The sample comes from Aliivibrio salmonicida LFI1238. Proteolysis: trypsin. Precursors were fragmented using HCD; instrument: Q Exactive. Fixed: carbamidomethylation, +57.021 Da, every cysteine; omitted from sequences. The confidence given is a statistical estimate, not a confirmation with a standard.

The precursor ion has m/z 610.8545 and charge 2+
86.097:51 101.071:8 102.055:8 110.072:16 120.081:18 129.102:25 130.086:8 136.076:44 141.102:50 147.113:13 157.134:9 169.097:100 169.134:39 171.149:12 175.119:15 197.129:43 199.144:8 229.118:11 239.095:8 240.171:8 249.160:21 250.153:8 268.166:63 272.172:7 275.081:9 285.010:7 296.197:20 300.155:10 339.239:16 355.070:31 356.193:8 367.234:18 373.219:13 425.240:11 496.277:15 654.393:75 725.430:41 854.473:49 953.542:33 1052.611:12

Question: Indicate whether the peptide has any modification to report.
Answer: Modifications to report: none.

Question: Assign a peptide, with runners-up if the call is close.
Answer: APVVEAPLAPTR
Confidence in the match: 99%

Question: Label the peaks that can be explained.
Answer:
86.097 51 imm L/I
101.071 8 ?
102.055 8 imm E
110.072 16 ?
120.081 18 ?
129.102 25 ?
130.086 8 ?
136.076 44 ?
141.102 50 a2+
147.113 13 ?
157.134 9 ?
169.097 100 b2+
169.134 39 internal-PV-CO
171.149 12 internal-VV-CO
175.119 15 y1+
197.129 43 internal-PV
199.144 8 internal-VV
229.118 11 internal-VE
239.095 8 ?
240.171 8 a3+
249.160 21 ?
250.153 8 b3-H2O+
268.166 63 b3+
272.172 7 ?
275.081 9 ?
285.010 7 ?
296.197 20 internal-PVV
300.155 10 internal-VEA
339.239 16 a4+
355.070 31 ?
356.193 8 y3-NH3+
367.234 18 b4+
373.219 13 y3+
425.240 11 internal-PVVE
496.277 15 b5+
654.393 75 y6+
725.430 41 y7+
854.473 49 y8+
953.542 33 y9+
1052.611 12 y10+

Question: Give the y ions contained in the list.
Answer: y1, y3, y6, y7, y8, y9 and y10.